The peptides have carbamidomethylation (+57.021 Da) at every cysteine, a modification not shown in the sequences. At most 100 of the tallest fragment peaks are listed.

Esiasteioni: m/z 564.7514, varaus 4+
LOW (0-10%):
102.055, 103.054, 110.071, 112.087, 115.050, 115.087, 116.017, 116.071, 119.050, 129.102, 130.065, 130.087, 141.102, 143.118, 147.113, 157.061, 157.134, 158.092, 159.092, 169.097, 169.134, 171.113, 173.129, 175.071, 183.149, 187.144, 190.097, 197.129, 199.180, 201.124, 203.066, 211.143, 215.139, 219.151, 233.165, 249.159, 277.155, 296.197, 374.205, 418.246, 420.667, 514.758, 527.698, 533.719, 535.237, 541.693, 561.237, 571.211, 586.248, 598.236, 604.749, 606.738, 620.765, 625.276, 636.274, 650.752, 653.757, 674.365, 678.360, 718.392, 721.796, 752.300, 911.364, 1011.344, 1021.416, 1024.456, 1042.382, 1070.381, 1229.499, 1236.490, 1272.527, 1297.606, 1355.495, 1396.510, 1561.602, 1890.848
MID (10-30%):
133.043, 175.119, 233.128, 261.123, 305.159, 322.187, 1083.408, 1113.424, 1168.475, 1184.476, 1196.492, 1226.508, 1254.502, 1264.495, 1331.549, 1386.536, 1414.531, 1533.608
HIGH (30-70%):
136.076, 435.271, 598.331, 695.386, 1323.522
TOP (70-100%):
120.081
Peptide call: unknown

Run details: The digesting enzyme was trypsin. Instrument of acquisition: Q Exactive. Charge deconvolution was applied to those fragments whose charge was readable.